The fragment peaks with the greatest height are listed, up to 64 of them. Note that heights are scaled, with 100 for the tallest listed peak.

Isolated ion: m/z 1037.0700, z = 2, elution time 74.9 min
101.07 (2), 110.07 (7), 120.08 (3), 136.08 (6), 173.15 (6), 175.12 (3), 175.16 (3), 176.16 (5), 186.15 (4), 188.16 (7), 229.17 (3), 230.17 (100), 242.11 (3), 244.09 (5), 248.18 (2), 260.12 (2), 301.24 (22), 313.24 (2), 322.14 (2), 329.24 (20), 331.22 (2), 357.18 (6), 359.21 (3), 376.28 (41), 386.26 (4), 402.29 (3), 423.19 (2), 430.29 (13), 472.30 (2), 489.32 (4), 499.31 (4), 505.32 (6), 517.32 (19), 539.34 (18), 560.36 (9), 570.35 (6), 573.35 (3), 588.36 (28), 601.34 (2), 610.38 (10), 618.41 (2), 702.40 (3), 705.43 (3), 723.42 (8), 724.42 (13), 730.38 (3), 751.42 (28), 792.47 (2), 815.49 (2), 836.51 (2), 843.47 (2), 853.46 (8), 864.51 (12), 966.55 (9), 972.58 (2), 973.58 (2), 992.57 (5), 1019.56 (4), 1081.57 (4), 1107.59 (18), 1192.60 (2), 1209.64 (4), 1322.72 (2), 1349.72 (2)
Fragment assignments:
y1 +K(tmt)	376.28
y2 +Y	539.34
y3 +A	610.38
y4 +N	724.42
y5 +E	853.46
y6 +I	966.55
y7 +D	1081.57
y8 +Q	1209.64
y9 +L	1322.72
b1 +(tmt)-V	329.24
b2 +T	430.29
b3 +S	517.32
b4 +A	588.36
b5 +Y	751.42
b6 +L	864.51
b7 +Q	992.57
b8 +D	1107.59
b10 +IE	1349.72
y8-NH3	1192.60
b3-H2O	499.31
b4-H2O	570.35
a1	301.24
a2	402.29
a3	489.32
a4	560.36
a5	723.42
a6	836.51
internal TSA-H2O	242.11
internal QD	244.09
internal TSA	260.12
internal SAY	322.14
internal LQD	357.18
internal TSAY	423.19
imm. Q	101.07
imm. Y	136.08
tag ion	230.17
Candidates, best first:
* (tmt)-VTSAYLQDIENAYK(tmt)	very strong
Mods: a TMT 6/10/11-plex tag on the N-terminus and a TMT 6/10/11-plex tag on K14
Chemical formula: C88[13C]8H151N19[15N]2O29
Calculated monoisotopic mass: 2072.1196 Da
Bond coverage: 13 of 13
Protein match: NADH dehydrogenase [ubiquinone] 1 alpha subcomplex subunit 10, mitochondrial (Ndufa10, Q99LC3)
Protein positions: 229-242
Organism: Mus musculus
Observed mass: 2072.125 Da

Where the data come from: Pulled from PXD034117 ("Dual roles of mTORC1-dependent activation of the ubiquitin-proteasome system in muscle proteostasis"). The origin of the sample is Mus musculus. Experimental condition: material: skeletal muscle. Peptides were produced with trypsin as the protease. Analysis was carried out on Q Exactive HF.